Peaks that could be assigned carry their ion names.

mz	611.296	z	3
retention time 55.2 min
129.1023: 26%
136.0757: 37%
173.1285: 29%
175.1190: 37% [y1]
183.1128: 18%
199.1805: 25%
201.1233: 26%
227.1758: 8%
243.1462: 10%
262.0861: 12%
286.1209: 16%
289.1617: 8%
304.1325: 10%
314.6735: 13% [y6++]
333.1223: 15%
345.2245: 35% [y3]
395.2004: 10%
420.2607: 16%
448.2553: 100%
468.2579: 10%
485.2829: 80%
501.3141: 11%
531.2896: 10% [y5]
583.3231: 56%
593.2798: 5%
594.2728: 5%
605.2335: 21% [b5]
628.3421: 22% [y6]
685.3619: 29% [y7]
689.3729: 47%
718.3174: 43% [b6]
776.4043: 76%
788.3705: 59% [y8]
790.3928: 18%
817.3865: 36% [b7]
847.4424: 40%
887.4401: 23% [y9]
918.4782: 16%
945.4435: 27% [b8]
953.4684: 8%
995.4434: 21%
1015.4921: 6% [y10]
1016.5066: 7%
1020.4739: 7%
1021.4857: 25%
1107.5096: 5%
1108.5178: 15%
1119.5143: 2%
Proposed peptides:
  MSRDDLVQVCGPADGIR: high, 99%
PTMs: none | Matched intensity: 31% | Backbone bonds with an ion: 10 of 16 | Protein match: Transcription factor CP2-like protein 1 (Tfcp2l1, Q3UNW5) | Protein positions: 341-357 | Taxon: Mus musculus | Precursor neutral mass: 1830.866 Da

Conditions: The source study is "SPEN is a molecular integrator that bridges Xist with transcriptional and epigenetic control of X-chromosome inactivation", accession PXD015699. The sample derives from Mus musculus. The sample: material: nuclear extract; extract: GFP-trap immunoprecipitate. The proteins were cleaved with trypsin. The spectra come from Q Exactive HF-X, and fragmentation was by HCD.